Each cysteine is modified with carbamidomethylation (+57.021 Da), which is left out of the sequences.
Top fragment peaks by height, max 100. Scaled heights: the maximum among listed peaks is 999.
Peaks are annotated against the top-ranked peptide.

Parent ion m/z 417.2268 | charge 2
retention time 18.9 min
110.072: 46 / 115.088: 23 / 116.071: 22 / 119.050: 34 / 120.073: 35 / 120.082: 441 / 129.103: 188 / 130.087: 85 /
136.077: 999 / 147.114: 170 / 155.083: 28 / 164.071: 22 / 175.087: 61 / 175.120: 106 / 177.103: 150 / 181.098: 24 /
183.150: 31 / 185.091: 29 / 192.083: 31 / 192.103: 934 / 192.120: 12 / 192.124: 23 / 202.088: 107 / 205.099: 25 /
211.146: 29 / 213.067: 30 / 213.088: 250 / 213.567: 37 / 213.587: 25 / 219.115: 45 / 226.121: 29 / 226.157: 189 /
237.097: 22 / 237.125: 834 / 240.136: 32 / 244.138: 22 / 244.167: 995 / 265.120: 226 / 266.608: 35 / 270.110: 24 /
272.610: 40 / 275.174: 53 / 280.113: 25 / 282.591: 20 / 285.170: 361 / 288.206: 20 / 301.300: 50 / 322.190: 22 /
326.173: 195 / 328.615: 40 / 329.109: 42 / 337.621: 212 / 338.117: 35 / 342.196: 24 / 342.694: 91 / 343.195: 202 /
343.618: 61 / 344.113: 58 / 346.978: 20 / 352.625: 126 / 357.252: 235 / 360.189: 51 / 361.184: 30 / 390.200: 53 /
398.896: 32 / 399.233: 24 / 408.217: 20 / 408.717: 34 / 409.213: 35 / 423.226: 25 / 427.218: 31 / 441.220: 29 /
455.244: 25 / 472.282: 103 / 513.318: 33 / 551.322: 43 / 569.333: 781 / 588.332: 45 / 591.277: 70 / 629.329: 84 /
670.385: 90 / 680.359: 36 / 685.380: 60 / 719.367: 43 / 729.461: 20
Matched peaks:
129.103 y1-H2O
130.087 y1-NH3
136.077 imm. Y
147.114 y1
183.150 internal-LP-CO
185.091 internal-PD-CO
211.146 internal-LP
213.088 internal-PD
226.157 y2-H2O
237.125 a2
244.167 y2
265.120 b2
285.170 y5++
326.173 internal-PDL
357.252 y3
408.217 prec-H2O++
408.717 prec-NH3++
423.226 internal-PDLP
427.218 internal-TPDL
472.282 y4
551.322 y5-H2O
569.333 y5
670.385 y6
Ranked matches:
1. YTPDLPK: almost certain
Molecular formula: C39H60N8O12; Mass error: +7.2 ppm; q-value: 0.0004; Protein match: Stromelysin-1 (MMP3, P08254); Residues: 121-127; Taxon: Homo sapiens; Precursor neutral mass: 832.439 Da

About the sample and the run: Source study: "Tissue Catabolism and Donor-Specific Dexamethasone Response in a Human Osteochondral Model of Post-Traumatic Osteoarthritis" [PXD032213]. Source species: Homo sapiens. The sample: material: explant culture medium; clinical group: normal (Collins grade 0-1); treatment: mechanical injury + TNF-alpha/IL-6/sIL-6R; dose: 60% strain impact; 25 ng/mL TNF-alpha + 50 ng/mL IL-6 + 250 ng/mL sIL-6R; time: pooled medium days 3-21; medium: low-glucose phenol red-free DMEM. The sample was digested using trypsin. The fragmentation method was HCD, and the measurements were made on Q Exactive HF-X.